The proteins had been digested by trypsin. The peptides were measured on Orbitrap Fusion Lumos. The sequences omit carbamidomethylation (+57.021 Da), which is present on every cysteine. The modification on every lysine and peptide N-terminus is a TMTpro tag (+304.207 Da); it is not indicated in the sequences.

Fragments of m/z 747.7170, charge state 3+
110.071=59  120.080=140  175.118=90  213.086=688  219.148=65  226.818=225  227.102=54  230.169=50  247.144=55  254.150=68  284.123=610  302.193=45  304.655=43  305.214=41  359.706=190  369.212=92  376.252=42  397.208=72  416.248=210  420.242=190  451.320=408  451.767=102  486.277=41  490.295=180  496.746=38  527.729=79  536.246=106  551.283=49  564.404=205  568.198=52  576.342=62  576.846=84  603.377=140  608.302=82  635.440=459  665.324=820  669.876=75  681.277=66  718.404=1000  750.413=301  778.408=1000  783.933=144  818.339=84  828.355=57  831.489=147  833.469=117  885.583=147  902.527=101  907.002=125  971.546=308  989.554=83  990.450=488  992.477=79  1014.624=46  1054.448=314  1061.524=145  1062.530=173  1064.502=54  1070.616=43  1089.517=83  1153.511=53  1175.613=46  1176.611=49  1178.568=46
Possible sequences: {"ANLDLASVVPELDM[Oxidation]YDR": "confident"}
Mods: oxidation on M14; Calculated monoisotopic mass: 2240.1319 Da; Bond coverage: 11 of 16; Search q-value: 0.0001; Observed mass: 2240.129 Da
Fragment matches:
175.118	y(1)
828.355	y(6)
1054.448	y(8)
527.729	y(8)++
1153.511	y(9)
376.252	b(1)
490.295	b(2)
603.377	b(3)
718.404	b(4)
831.489	b(5)
902.527	b(6)
989.554	b(7)
536.246	y(4)-CH4SO
990.450	y(8)-CH4SO
1089.517	y(9)-CH4SO
971.546	b(7)-H2O
1070.616	b(8)-H2O
305.214	cleaved tag
Probable second peptide in the scan: DMGGLPDALFVIDADHEHIAIK, 4+, precursor 747.16. Ions: y(1) 451.320, b(2) 551.283, y(2) 564.404, b(3) 608.302, y(3) 635.440, b(4) 665.324, b(5) 778.408, y(5) 885.583, y(6) 1014.624, b(8) 1061.524